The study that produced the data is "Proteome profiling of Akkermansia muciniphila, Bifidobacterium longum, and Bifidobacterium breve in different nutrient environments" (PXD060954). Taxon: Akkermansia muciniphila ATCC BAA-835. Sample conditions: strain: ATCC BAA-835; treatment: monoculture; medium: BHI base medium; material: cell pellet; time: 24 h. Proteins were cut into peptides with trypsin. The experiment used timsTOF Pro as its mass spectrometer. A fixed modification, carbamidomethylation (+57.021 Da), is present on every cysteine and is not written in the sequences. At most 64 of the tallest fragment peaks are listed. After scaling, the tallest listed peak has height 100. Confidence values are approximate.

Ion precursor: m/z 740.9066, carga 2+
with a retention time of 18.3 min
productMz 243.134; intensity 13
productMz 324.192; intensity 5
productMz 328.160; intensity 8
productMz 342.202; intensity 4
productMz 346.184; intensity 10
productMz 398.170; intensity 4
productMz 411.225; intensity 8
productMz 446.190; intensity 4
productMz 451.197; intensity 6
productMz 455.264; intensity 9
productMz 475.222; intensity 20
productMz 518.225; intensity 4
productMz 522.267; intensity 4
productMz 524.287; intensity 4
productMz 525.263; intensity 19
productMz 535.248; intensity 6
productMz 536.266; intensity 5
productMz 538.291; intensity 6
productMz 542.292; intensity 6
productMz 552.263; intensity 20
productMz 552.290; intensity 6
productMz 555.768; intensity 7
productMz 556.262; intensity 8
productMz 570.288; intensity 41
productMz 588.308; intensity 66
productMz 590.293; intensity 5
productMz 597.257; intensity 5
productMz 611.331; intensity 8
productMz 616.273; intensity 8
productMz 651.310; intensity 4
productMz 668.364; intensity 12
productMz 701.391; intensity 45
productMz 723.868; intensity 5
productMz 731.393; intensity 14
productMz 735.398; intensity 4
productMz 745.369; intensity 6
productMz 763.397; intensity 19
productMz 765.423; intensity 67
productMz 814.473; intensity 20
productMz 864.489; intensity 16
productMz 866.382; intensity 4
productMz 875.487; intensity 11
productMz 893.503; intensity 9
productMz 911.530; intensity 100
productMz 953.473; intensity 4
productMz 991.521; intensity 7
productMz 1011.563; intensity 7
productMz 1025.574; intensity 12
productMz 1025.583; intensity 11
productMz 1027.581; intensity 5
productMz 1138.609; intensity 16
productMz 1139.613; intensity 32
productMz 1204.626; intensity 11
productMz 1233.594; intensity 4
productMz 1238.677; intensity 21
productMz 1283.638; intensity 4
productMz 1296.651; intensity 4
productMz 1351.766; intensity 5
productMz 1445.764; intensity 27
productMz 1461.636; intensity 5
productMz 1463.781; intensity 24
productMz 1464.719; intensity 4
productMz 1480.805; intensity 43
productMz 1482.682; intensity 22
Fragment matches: 346.184: y3 +NGR | 475.222: y4 +E | 588.308: y5 +L | 701.391: y6 +I | 814.473: y7 +L | 911.530: y8 +P | 1025.574: y9 +N | 1139.613: y10 +N | 1238.677: y11 +V | 1351.766: y12 +I | 243.134: b2 +EI | 342.202: b3 +V | 570.288: b5 +NN | 893.503: b8 +PLI | 611.331: y11-NH3++ | 324.192: b3-H2O | 763.397: b7-NH3 | 875.487: b8-H2O | 542.292: a5 | 1480.805: p | 328.160: internal-VNN
Plausible peptides:
* EIVNNPLILENGR | low
* EIVNNPLLLENGR | very low
Mass alone cannot separate the I and L versions.
Observed mass: 1479.799 Da
Probably co-isolated: AFSYFVPPQAQPK/2 at m/z 740.38, with 616.273: b5 | 765.423: y7 | 864.489: y8 | 1011.563: y9